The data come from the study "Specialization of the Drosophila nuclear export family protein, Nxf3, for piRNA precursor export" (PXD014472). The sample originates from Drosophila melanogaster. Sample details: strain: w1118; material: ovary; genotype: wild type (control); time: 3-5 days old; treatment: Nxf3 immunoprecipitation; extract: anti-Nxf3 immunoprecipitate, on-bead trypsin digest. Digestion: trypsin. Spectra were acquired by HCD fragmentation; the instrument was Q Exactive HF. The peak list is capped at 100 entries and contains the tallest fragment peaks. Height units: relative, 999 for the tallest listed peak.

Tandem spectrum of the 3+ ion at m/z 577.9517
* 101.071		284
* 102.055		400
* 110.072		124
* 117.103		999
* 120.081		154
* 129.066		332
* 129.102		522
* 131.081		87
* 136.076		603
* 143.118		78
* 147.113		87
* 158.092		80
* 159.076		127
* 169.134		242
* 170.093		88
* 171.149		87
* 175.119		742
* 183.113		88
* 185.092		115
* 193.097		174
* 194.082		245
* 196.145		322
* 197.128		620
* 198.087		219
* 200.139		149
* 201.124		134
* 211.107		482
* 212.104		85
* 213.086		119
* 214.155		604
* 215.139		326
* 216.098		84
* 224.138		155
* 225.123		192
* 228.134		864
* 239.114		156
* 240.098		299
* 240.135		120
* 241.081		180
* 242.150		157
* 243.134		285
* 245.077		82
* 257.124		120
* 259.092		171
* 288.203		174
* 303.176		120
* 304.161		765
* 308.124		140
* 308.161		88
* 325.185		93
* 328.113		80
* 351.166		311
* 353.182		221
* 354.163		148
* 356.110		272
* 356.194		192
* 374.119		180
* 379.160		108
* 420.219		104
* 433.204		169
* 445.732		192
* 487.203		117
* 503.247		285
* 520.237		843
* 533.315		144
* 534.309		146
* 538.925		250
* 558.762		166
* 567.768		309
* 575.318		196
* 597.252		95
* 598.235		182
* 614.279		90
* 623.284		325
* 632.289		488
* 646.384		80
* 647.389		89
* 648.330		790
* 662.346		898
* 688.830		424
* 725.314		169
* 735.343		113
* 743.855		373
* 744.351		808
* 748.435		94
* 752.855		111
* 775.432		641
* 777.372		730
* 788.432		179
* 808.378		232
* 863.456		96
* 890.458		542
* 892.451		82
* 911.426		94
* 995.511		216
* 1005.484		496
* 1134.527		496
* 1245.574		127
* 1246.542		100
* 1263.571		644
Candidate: VQQIEEDLEKSEER (very high, 99%)
Modified residues: none
Theoretical neutral mass: 1730.8323 Da
Bonds covered: 12 of 13
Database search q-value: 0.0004
Species: Drosophila melanogaster
Neutral mass: 1730.833 Da
Order not shown by the fragments: V1-Q2
Assigned peaks: y(1) 175.119; y(2) 304.161; y(3) 433.204; y(4) 520.237; y(5) 648.330; y(6) 777.372; y(7) 890.458; y(7)^2+ 445.732; y(8) 1005.484; y(8)^2+ 503.247; y(9) 1134.527; y(9)^2+ 567.768; y(10) 1263.571; y(10)^2+ 632.289; y(11)^2+ 688.830; y(12)^2+ 752.855; b(2) 228.134; b(3) 356.194; y(1)-17 158.092; y(9)-18^2+ 558.762; y(10)-17 1246.542; y(10)-18^2+ 623.284; y(12)-18^2+ 743.855; y(12)-17^2+ 744.351; y(13)-17^2+ 808.378; b(2)-17 211.107; a(2) 200.139; int. QI-28 214.155; int. IE-28 215.139; int. IE-18 225.123; int. EE-18 241.081; int. QI 242.150; int. IE 243.134; int. ED 245.077; int. QQ 257.124; int. EE 259.092; int. EED-18 356.110; int. EED 374.119; int. IEED 487.203; Q immonium 101.071; E immonium 102.055